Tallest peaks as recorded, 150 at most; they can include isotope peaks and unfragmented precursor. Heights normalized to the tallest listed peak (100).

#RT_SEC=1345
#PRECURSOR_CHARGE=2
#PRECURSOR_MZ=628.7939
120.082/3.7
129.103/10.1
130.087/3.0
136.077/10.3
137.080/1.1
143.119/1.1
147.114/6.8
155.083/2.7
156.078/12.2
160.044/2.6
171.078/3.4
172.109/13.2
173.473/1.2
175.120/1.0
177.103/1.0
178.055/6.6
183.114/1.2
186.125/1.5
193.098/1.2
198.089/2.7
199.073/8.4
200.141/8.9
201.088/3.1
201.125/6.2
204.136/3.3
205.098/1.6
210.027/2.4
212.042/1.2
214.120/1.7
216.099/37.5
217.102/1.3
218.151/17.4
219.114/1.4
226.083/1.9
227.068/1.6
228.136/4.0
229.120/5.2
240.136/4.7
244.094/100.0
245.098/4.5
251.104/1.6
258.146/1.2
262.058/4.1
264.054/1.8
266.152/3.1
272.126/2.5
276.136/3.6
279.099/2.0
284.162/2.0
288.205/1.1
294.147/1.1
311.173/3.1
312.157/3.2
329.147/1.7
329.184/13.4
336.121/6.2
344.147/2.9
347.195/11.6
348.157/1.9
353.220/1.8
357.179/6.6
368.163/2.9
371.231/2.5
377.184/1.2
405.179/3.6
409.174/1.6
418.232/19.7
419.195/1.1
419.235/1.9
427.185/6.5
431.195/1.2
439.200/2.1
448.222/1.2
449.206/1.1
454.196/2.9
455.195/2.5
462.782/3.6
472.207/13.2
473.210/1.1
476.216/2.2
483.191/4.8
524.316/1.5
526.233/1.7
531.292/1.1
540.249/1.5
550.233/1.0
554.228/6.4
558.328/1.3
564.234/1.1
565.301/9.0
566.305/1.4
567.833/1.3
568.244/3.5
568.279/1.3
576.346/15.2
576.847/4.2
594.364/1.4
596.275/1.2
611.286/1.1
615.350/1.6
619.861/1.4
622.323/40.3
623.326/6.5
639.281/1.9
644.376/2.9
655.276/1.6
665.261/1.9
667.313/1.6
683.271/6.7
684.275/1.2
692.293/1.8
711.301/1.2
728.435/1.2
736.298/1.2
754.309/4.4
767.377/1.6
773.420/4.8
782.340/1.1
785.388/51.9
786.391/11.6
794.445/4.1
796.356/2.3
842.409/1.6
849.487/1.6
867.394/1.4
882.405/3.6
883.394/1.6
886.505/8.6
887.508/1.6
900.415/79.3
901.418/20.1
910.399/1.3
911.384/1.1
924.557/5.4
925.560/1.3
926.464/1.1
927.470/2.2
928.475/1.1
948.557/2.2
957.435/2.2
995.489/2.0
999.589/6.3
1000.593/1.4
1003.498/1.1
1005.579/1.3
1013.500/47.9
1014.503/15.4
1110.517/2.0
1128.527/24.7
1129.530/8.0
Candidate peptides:
1. [+57.0215]-ADIDYGFAEAK [fair]
Precursor neutral mass: 1255.573 Da
Fragment assignments: imm(F) = 120.082, y1-H2O = 129.103, y1-NH3 = 130.087, imm(Y) = 136.077, imm(Y) M+1 = 137.080, y1 = 147.114, int(GF-CO) = 177.103, y2-H2O = 200.141, int(AE) = 201.088, y2-NH3 = 201.125, int(GF) = 205.098, a2 = 216.099, a2 M+1 = 217.102, y2 = 218.151, int(FA) = 219.114, b2-H2O = 226.083, int(DI) = 229.120, b2 = 244.094, b2 M+1 = 245.098, int(DY-CO) = 251.104, int(AEA) = 272.126, int(GFA) = 276.136, int(DY) = 279.099, a3 = 329.184, int(DYG) = 336.121, int(DID) = 344.147, y3 = 347.195, int(FAE) = 348.157, b3 = 357.179, int(YGF) = 368.163, int(GFAE) = 405.179, y4 = 418.232, int(FAEA) = 419.195, y4 M+1 = 419.235, int(YGFA) = 439.200, int(IDYG) = 449.206, b4-H2O = 454.196, b4 = 472.207, b4 M+1 = 473.210, int(DYGF) = 483.191, y5 = 565.301, y5 M+1 = 566.305, y6 = 622.323, y6 M+1 = 623.326, b6 = 692.293, y7-H2O = 767.377, y7 = 785.388, y7 M+1 = 786.391, y8-H2O = 882.405, y8-NH3 = 883.394, y8 = 900.415, y8 M+1 = 901.418, b8 = 910.399, y9-H2O = 995.489, y9 = 1013.500, y9 M+1 = 1014.503, y10-H2O = 1110.517, y10 = 1128.527, y10 M+1 = 1129.530

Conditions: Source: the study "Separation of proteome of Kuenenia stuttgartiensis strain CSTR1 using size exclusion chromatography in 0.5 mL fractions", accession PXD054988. Taxon: Candidatus Kuenenia stuttgartensis. Proteins were digested with trypsin. MS/MS on Orbitrap Fusion, fragmentation by HCD.